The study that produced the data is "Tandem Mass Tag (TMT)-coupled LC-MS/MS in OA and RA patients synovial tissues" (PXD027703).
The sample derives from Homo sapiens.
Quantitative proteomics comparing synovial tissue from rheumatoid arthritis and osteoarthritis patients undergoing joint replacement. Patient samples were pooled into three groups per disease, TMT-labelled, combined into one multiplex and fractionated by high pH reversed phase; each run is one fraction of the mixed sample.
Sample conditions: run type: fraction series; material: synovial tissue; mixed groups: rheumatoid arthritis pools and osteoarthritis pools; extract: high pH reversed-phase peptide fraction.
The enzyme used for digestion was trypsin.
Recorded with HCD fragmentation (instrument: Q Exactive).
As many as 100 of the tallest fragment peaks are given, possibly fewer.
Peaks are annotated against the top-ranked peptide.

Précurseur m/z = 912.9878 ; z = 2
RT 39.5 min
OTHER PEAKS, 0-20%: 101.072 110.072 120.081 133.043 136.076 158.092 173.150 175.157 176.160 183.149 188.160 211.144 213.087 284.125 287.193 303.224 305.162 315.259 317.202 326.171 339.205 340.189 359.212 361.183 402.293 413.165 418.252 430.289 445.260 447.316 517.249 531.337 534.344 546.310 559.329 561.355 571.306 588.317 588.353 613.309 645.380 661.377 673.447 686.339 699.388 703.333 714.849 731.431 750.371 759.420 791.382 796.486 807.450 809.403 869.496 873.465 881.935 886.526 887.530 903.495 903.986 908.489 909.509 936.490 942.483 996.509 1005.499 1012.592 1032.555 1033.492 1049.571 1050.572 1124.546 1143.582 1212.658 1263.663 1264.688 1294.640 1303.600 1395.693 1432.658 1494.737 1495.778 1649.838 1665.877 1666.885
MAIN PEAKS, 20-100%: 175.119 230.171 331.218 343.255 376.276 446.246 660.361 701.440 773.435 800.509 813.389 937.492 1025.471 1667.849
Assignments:
immonium Q	101.072
immonium F	120.081
immonium Y	136.076
y1-NH3	158.092
y1	175.119
intact tag	230.171
int PDA	284.125
a1	303.224
y2-NH3	305.162
b1	331.218
a2	402.293
int PDAE	413.165
b2	430.289
b3	531.337
b4	588.353
y4	613.309
a5	673.447
b5	701.440
b6	800.509
y6	813.389
precursor-H2O 2+	903.986
b8	1012.592
y8	1025.471
y9	1124.546
b10	1212.658
y11	1294.640
y12	1395.693
Leading candidate: (tmt)-TVTGLVPDAEYQFR
Confidence: 0.99
Modifications: a TMT 6/10/11-plex tag on the N-terminus; Monoisotopic mass: 1823.9621 Da; Share of listed intensity explained: 39%; Protein: Titin (TTN, Q8WZ42); Protein positions: 31317-31330; Taxon: Homo sapiens